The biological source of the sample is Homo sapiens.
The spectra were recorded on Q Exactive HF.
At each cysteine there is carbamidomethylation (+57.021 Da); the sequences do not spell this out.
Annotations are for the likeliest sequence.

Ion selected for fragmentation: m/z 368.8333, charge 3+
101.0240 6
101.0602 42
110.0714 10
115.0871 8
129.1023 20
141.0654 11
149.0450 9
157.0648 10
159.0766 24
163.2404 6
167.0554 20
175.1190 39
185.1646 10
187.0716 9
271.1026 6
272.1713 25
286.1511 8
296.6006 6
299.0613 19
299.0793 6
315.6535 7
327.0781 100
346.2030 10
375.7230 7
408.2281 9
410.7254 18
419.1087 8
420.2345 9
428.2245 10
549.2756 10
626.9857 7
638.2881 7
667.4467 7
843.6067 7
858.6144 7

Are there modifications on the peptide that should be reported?
Yes, as follows: phosphorylation on S7.

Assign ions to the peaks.
m/z 159.0766: a2
m/z 175.1190: y1
m/z 187.0716: b2
m/z 272.1713: y2
m/z 346.2030: y6-H3PO4++
m/z 410.7254: y7-H3PO4++

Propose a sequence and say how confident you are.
{"DAERPPS(ph)PR": "confident"}